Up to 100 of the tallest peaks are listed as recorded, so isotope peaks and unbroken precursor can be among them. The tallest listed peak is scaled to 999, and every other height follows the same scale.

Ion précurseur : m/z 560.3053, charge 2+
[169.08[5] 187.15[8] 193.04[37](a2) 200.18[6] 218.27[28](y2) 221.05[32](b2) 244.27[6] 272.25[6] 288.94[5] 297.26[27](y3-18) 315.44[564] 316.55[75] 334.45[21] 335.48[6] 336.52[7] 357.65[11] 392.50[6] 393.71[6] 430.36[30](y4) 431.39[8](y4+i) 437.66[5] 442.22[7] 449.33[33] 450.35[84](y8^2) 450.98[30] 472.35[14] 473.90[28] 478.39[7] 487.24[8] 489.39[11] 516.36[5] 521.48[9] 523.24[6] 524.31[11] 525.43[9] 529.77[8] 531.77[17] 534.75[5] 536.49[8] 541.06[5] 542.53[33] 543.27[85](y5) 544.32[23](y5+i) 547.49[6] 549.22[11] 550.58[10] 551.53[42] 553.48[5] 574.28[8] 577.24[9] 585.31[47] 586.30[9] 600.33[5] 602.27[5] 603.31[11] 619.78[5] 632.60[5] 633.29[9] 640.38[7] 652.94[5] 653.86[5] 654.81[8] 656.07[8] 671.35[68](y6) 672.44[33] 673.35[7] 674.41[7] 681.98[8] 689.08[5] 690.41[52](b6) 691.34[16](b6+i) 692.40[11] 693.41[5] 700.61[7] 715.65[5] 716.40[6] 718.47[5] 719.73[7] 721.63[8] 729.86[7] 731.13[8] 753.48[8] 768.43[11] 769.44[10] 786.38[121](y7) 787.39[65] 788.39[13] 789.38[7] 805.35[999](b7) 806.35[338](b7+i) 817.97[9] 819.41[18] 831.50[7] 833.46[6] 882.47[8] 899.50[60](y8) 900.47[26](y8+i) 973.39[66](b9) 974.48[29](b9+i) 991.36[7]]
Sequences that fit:
1. GYLDKLDPAK	very strong, 99%
Calculated mass: 1118.5972 Da
From protein: ATP synthase subunit alpha (BEMITA_LOCUS592, A0A9N9ZZH8)
Location: 492-501
Protein's organism: Bemisia tabaci
Precursor neutral mass: 1118.596 Da

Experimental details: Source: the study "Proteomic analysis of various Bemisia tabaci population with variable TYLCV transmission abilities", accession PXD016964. Origin (species): Bemisia tabaci. Conditions of this sample: material: whole adult insects; medium: cotton seedlings. Protease used: trypsin. Instrument of acquisition: LTQ Orbitrap Velos. Fragment m/z values are accurate only to about 0.5.